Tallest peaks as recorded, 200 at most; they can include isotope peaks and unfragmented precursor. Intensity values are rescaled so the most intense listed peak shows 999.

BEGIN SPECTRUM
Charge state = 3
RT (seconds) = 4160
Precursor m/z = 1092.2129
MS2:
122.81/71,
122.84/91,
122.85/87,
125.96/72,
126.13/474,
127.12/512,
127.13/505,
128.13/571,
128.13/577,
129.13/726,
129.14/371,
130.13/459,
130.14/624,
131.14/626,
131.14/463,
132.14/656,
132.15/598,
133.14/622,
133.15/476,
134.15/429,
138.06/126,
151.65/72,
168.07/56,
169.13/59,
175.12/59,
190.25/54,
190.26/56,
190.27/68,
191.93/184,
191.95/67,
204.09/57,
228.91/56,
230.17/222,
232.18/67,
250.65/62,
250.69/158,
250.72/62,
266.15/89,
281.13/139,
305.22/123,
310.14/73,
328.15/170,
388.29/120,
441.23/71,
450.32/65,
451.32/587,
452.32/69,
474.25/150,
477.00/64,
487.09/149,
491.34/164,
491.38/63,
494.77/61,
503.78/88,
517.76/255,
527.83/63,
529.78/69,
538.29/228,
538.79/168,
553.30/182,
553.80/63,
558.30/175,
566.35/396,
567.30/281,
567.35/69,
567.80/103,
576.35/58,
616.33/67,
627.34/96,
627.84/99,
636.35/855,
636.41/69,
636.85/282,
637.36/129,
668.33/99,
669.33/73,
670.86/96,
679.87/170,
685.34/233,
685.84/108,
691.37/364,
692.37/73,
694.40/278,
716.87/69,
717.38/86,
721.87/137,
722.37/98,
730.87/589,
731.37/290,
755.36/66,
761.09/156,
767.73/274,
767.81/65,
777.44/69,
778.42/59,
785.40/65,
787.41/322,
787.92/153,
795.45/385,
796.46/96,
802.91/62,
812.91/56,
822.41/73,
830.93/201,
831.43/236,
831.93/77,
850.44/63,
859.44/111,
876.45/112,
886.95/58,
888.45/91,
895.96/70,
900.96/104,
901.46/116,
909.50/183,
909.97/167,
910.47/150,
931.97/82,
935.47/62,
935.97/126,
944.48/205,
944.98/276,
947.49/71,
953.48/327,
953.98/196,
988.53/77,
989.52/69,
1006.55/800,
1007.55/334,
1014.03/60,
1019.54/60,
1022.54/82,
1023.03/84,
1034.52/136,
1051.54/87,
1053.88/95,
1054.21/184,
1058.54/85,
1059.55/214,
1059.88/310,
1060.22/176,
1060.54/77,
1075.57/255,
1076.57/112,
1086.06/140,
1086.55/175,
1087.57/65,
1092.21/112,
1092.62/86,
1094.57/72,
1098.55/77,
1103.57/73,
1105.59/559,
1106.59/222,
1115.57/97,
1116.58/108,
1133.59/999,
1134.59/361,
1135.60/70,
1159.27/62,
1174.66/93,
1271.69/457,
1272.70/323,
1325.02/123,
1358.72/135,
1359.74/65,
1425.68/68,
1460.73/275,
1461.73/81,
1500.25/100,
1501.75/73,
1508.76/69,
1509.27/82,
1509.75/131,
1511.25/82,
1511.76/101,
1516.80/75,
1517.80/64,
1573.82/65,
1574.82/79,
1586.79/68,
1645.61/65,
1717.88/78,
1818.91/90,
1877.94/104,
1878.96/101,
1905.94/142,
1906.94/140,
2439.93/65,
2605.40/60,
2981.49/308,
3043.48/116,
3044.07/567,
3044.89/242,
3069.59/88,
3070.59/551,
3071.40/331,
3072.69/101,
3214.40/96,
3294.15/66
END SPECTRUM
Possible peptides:
1) [+304.2071]-RDDGQASVPTEISGTSPVS[+79.9663]PNTQDK[+304.2071] (very strong, 99%)
Molecular formula: C121[13C]14H223N34[15N]4O53P
Monoisotopic mass: 3273.6011 Da
Mass error: +4.8 ppm
Cleavages seen: 19 of 24
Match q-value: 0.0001
Protein: Bridge-like lipid transfer protein family member 1 (Bltp1, A2AAE1)
Position in protein: 1272-1296
Organism: Mus musculus
Observed mass: 3273.617 Da
Order taken from the database: R1-D2, G4-Q5, P9-E11, P17-V18
Fragment ions: 126.13: reporter ion, 127.12: reporter ion, 127.13: reporter ion, 128.13: reporter ion, 128.13: reporter ion, 129.13: reporter ion, 129.14: reporter ion, 130.13: reporter ion, 130.14: reporter ion, 131.14: reporter ion, 131.14: reporter ion, 132.14: reporter ion, 132.15: reporter ion, 133.14: reporter ion, 133.15: reporter ion, 134.15: reporter ion, 305.22: intact tag, 310.14: internal-PTE-18, 328.15: internal-PTE, 441.23: internal-PTEI, 451.32: y1, 452.32: y1 isotope, 474.25: b6^2, 494.77: y6-18^2, 503.78: y6^2, 517.76: b7^2, 538.29: y7-98^2, 538.79: y7-98^2 isotope, 558.30: b8-18^2, 566.35: y2, 567.30: b8^2, 567.35: y2 isotope, 567.80: b8^2 isotope, 576.35: b2, 636.35: y9-98^2, 636.85: y9-98^2 isotope, 637.36: y9-98^2 2nd isotope, 679.87: y10-98^2, 685.34: y9^2, 685.84: y9^2 isotope, 691.37: b3, 692.37: b3 isotope, 694.40: y3, 721.87: b11-18^2, 722.37: b11-18^2 isotope, 730.87: b11^2, 731.37: b11^2 isotope, 777.44: y4-18, 787.41: b12^2, 787.92: b12^2 isotope, 795.45: y4, 796.46: y4 isotope, 822.41: b13-17^2, 830.93: b13^2, 831.43: b13^2 isotope, 831.93: b13^2 2nd isotope, 859.44: b14^2, 876.45: b5, 900.96: b15-18^2, 901.46: b15-18^2 isotope, 909.50: y5, 909.97: b15^2, 910.47: b15^2 isotope, 944.48: b16-18^2, 944.98: b16-17^2, 947.49: b6, 953.48: b16^2, 953.98: b16^2 isotope, 988.53: y6-18, 1006.55: y6, 1007.55: y6 isotope, 1022.54: y17-98^2, 1034.52: b7, 1051.54: b18^2, 1059.55: p-98^3, 1059.88: p-98^3 isotope, 1060.22: p-98^3 2nd isotope, 1075.57: y7-98, 1076.57: y7-98 isotope, 1086.06: b19-98^2, 1092.21: p^3, 1105.59: a8, 1106.59: a8 isotope, 1115.57: b8-18, 1116.58: b8-18 isotope, 1133.59: b8, 1134.59: b8 isotope, 1135.60: b8 2nd isotope, 1271.69: y9-98, 1272.70: y9-98 isotope, 1358.72: y10-98, 1460.73: b11, 1461.73: b11 isotope, 1516.80: y12-98, 1517.80: y12-98 isotope, 1573.82: b12, 1574.82: b12 isotope, 1717.88: b14, 1818.91: b15, 1905.94: b16, 1906.94: b16 isotope

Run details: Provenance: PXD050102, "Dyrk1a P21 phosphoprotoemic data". The analysed material came from Mus musculus. Sample conditions: material: whole brain; time: postnatal day 21; extract: phosphopeptide immunoaffinity enrichment. Digestion was done with trypsin. Measured on Orbitrap Fusion (HCD).